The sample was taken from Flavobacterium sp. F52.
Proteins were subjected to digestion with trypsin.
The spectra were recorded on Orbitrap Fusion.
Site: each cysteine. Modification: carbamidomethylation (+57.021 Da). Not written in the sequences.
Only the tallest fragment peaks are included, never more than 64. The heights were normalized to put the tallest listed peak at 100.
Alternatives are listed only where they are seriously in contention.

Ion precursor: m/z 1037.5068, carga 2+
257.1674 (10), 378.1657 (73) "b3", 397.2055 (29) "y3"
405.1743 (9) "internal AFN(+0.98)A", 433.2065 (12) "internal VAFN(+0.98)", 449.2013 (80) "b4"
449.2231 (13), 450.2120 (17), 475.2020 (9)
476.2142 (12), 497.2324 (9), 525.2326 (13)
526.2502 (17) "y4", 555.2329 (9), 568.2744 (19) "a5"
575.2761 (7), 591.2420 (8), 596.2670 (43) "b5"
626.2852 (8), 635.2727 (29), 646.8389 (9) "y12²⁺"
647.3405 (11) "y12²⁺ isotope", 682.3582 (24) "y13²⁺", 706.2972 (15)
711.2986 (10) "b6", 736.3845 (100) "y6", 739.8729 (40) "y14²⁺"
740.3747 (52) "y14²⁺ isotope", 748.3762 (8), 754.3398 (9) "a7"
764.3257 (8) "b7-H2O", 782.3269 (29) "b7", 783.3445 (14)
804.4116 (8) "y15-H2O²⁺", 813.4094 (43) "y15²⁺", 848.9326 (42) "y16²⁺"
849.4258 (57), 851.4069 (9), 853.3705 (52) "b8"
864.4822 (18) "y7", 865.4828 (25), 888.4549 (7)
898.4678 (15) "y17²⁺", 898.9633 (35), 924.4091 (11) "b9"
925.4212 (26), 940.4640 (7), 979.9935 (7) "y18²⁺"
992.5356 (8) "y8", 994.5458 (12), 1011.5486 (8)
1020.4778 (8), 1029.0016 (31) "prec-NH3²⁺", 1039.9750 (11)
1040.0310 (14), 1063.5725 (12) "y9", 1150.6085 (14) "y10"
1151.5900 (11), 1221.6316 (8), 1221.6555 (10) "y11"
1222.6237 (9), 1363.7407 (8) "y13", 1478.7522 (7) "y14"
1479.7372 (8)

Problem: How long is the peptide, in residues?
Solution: It contains 19 residues.

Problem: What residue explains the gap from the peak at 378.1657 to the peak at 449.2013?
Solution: With a residue mass of 71.0371, alanine (A) matches the gap of 71.0356.

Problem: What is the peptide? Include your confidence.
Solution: DYVAFN(+0.98)AAASAQKPLEYSK [near certain, 99%]

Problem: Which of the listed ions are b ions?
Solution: b3, b4, b5, b6, b7, b8 and b9.

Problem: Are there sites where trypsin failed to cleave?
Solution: It has none.